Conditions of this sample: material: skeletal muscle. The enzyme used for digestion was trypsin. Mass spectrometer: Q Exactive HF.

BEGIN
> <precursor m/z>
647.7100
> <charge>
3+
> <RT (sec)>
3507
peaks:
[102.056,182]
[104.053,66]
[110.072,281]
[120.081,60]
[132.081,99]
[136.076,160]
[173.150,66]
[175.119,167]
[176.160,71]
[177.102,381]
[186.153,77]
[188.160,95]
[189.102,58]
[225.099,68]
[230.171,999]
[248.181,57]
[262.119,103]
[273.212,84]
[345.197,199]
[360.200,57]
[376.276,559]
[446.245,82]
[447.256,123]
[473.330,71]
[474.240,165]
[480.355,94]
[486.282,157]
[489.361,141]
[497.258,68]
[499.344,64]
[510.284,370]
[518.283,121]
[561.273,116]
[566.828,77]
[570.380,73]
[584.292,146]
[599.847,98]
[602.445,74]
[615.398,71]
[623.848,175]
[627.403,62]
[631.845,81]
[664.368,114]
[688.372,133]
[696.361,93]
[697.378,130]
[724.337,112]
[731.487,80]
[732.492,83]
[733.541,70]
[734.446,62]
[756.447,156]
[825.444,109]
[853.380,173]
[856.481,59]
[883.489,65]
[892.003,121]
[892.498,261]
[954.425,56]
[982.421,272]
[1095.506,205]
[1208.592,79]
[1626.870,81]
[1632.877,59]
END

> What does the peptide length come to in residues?
A total of 10 residues.

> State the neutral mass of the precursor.
In daltons, 1940.108, from (m/z − 1.00728) × 3.

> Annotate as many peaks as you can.
y1 376.276, y2 733.541, y4++ 480.355, y8++ 734.446, b1 345.197, b2 474.240, b3 561.273, b4 724.337, b5 853.380, b6 982.421, b7 1095.506, b8 1208.592, a2 446.245, a6 954.425, Imm-E 102.056, Imm-Y 136.076, intact tag 230.171

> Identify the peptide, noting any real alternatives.
[+229.1629]-DESYEELLK[+229.1629]K[+229.1629]
Confidence in the match: 99%
Probably co-isolated: [+229.1629]-K[+229.1629]MEGDLNEM[+15.9949]EIQLSHANR/4 at m/z 648.09, with y1 175.119, y3 360.200, y4 497.258, y5 584.292, y6 697.378